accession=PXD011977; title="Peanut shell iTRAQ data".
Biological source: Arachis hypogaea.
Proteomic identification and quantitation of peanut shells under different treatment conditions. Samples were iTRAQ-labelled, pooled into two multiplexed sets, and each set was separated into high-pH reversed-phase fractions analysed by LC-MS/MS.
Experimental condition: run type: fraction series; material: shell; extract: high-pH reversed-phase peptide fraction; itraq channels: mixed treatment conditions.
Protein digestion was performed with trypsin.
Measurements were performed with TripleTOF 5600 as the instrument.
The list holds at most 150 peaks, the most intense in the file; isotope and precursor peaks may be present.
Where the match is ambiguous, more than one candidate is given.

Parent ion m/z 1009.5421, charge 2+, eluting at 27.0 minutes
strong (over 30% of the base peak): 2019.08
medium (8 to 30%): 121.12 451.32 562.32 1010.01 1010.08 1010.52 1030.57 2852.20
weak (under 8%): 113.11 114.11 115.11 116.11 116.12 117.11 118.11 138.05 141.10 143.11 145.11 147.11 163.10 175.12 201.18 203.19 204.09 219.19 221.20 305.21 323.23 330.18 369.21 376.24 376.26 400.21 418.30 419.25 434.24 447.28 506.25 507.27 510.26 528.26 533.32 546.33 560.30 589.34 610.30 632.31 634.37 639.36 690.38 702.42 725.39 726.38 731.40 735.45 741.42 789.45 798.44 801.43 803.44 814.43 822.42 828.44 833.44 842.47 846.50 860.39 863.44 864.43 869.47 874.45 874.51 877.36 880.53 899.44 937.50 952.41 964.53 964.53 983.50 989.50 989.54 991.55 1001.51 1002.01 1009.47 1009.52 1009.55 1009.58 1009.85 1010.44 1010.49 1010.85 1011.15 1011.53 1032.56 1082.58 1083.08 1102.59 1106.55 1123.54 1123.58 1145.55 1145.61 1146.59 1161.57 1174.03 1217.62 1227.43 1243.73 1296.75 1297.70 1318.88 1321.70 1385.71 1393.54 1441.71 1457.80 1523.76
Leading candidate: [iTRAQ8plex]-AADQLANGVGDIVISDR (90%)
Elemental formula: C78[13C]7H144N25[15N]O30 | Explained intensity: 17% | Cleavages seen: 9 of 16 | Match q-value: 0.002 | Source protein: ABC transporter domain-containing protein (Ahy_A08g039361, A0A445BWK1) | Observed mass: 2017.070 Da
Ions assigned:
- 113.11: tag reporter
- 114.11: tag reporter
- 115.11: tag reporter
- 116.11: tag reporter
- 116.12: tag reporter
- 117.11: tag reporter
- 118.11: tag reporter
- 175.12: y_1
- 305.21: tag ion
- 376.24: b_1
- 507.27: y_10-NH3(2+)
- 562.32: b_3
- 589.34: y_5
- 690.38: b_4
- 702.42: y_6
- 874.45: y_8
- 874.51: b_6
- 1009.55: parent(2+)
- 1030.57: y_10